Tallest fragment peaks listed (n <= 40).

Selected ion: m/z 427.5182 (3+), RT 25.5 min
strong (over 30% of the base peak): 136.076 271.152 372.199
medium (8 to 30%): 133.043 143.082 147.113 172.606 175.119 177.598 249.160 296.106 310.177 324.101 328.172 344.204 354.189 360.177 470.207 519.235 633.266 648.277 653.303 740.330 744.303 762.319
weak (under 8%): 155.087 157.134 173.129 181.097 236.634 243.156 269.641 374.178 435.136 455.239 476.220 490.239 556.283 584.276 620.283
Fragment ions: y(1) +K 147.113, y(2) +Y 310.177, y(3) +C(+57.02) 470.207, y(4) +Y 633.266, y(5) +E 762.319, b(2) +RN 271.152, b(3) +T 372.199, b(4) +M(+15.99) 519.235, b(5) +E 648.277, y(5)-18 744.303, b(3)-18 354.189, b(3)-18(2+) 177.598, b(4)-64 455.239, b(5)-64 584.276, a(2) 243.156, a(3) 344.204, a(5) 620.283, internal YC(+57.02)-28 296.106, internal YC(+57.02) 324.101, Imm-C(cam) 133.043, Imm-Y 136.076
Leading candidate: RNTM(+15.99)EYC(+57.02)YK (prob. 99%)
Modifications: oxidation on M4 and carbamidomethylation on C7
Molecular formula: C53H81N15O18S2
Calculated monoisotopic mass: 1279.5325 Da
Error: +0.2 ppm
Share of listed intensity explained: 75%
Cleavages seen: 7 of 8
Measured neutral mass: 1279.533 Da
Residues the ladder does not order: R1-N2

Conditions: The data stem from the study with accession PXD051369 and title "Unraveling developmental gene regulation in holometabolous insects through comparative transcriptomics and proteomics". Sample origin: Bombyx mori. Conditions of this sample: material: whole animal; time: egg, freshly laid (white); stage: egg. Protease: trypsin. Spectra were recorded on Orbitrap Exploris 480 using HCD fragmentation.